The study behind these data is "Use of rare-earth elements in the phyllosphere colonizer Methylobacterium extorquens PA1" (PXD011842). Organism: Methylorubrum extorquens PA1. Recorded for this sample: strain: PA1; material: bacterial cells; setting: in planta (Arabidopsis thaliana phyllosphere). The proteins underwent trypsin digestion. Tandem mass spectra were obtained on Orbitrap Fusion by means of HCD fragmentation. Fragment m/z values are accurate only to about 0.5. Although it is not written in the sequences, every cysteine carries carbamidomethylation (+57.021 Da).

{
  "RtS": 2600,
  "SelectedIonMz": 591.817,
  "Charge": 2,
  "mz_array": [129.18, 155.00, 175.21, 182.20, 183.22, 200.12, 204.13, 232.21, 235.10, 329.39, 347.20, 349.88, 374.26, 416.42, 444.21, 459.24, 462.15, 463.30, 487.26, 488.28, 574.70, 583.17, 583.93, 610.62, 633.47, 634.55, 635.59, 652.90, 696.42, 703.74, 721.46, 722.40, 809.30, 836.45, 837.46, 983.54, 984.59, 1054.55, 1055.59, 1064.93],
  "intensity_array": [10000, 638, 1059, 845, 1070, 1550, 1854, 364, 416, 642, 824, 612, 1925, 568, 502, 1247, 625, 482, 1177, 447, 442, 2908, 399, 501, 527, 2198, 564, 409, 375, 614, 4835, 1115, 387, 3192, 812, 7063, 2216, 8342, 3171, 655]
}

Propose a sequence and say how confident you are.
1. KAFDSFIGAAR: 0.99

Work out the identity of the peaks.
y1 175.21; b2-H2O 182.20; b2-NH3 183.22; b2 200.12; b3 347.20; y4 374.26; b4-H2O 444.21; b4 462.15; y5 487.26; y5 M+1 488.28; parent-H2O^2+ 583.17; y6 634.55; y6 M+1 635.59; b6 696.42; y7 721.46; y7 M+1 722.40; b7 809.30; y8 836.45; y8 M+1 837.46; y9 983.54; y9 M+1 984.59; y10 1054.55; y10 M+1 1055.59

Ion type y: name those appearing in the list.
y1, y4, y5, y6, y7, y8, y9 and y10.

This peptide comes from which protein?
Granule-associated 20 kDa protein (gap20, Q8GPL9), residues 26 to 36 (not unique: other genes encoding it, 1).

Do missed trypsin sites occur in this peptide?
Yes; the enzyme missed 1, after K1.